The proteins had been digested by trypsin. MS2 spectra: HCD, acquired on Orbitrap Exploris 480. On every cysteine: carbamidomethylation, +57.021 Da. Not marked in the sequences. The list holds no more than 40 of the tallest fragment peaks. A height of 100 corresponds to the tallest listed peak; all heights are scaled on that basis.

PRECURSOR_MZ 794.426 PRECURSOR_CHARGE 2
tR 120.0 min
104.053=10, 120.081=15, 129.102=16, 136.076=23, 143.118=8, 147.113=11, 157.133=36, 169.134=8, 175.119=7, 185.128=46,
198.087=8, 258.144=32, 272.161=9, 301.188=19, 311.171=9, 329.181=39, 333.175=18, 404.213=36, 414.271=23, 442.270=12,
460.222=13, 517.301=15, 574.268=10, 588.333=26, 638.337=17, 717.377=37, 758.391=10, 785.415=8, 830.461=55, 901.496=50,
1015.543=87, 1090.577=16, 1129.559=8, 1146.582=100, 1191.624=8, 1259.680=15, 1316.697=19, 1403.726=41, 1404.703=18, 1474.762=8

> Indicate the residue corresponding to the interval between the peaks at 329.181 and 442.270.
gap=113.089; residue=leucine or isoleucine (L/I); residue mass=113.084

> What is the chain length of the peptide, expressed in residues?
Residues: 16.

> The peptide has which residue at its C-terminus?
K = lysine.

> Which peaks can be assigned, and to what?
y1 147.113
y3 333.175
y4 404.213
y5 517.301
y6 588.333
y7 717.377
y8 830.461
y9 901.496
y10 1015.543
y11 1146.582
y12 1259.680
y13 1316.697
y14 1403.726
y15 1474.762
b2 185.128
b3 272.161
b4 329.181
b5 442.270
b8 758.391
y1-H2O 129.102
y2-H2O 258.144
y11-NH3 1129.559
b4-H2O 311.171
a2 157.133
a4 301.188
a5 414.271
precursor-H2O 2+ 785.415
M immonium 104.053

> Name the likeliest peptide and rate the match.
IASGLMNALEAIAGEK - 99%

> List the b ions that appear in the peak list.
b2, b3, b4, b5 and b8.

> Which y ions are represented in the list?
y1, y3, y4, y5, y6, y7, y8, y9, y10, y11, y12, y13, y14 and y15.